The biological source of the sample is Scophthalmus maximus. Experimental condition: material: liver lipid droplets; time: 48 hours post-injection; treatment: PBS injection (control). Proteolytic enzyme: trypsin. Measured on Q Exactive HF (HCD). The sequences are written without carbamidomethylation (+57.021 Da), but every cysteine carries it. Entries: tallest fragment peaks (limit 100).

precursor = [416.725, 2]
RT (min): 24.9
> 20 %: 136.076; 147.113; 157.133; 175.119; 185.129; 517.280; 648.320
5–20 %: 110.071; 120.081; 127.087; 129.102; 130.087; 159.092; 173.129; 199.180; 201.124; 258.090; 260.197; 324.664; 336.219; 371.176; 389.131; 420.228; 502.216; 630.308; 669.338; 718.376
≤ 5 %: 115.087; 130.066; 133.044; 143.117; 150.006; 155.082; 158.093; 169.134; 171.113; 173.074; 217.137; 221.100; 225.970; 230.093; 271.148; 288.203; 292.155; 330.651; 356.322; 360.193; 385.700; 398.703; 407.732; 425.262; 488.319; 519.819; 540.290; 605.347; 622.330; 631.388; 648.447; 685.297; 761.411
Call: AIMPCIK
Confidence: 99%
Other contenders: -
PTMs: only the fixed ones | Cleavages seen: 6 of 6 | Observed mass: 831.435 Da | Stretches of unproven order: none
Annotation:
a2 157.133
y5 648.320
y4 517.280
b2 185.129
y1 147.113
y1-18 129.102
internal-PC 258.090
internal-PCI 371.176
y3 420.228
y1-17 130.087
internal-MPC 389.131
internal-IMPC 502.216
y2 260.197
y5^2+ 324.664
imm(C(cam)) 133.044
y6 761.411